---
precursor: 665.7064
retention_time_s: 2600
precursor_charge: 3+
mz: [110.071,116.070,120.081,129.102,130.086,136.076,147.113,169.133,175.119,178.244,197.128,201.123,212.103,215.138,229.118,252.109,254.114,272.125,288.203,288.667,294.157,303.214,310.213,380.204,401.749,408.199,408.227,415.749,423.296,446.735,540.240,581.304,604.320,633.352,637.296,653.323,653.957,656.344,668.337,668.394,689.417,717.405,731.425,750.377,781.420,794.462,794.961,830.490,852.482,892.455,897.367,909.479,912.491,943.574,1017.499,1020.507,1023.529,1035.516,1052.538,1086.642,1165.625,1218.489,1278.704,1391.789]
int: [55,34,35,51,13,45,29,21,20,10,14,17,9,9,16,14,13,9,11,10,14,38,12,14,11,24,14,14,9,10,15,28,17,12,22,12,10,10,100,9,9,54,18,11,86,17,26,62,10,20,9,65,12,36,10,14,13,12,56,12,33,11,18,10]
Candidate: VGHNPVLLLE(me)QLSYDRK
Confidence: very likely, 90%
Molecular formula: C90H147N25O26
Theoretical neutral mass: 1994.0949 Da
Error: +1.2 ppm
Bonds covered: 12 of 16
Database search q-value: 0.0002
Measured neutral mass: 1994.097 Da
Residues the ladder does not order: V1-H3, P5-V6, Y14-D15
Identified fragments: [(147.11, "y1+"), (303.21, "y2+"), (581.30, "y4+"), (668.34, "y5+"), (781.42, "y6+"), (909.48, "y7+"), (1052.54, "y8+"), (1165.63, "y9+"), (1278.70, "y10+"), (1391.79, "y11+"), (794.46, "y13++"), (294.16, "b3+"), (408.20, "b4+"), (604.32, "b6+"), (717.41, "b7+"), (830.49, "b8+"), (415.75, "b8++"), (943.57, "b9+"), (1086.64, "b10+"), (130.09, "y1-NH3+"), (892.46, "y7-NH3+"), (446.74, "y7-NH3++"), (1035.52, "y8-NH3+"), (129.10, "a2+"), (380.20, "a4+"), (169.13, "internal-PV-CO"), (197.13, "internal-PV"), (201.12, "internal-LS"), (212.10, "internal-NP"), (252.11, "internal-HN"), (254.11, "internal-E(me)Q-H2O"), (272.13, "internal-E(me)Q"), (310.21, "internal-PVL"), (423.30, "internal-PVLL"), (110.07, "H immonium"), (136.08, "Y immonium"), (794.96, "y13++ M+1")]

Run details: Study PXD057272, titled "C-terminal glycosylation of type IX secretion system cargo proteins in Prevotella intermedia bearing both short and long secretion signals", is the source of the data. Species of origin: Prevotella intermedia ATCC 25611 = DSM 20706. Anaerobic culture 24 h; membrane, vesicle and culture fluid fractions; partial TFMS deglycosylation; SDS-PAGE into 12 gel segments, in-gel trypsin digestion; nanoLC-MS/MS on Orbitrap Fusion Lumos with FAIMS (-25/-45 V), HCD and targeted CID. The sample: strain: ATCC 25611; medium: brain-heart infusion and tryptic soy broth with hemin, vitamin K and cysteine; time: 24 h growth. Digest: trypsin. The instrument was Orbitrap Fusion Lumos.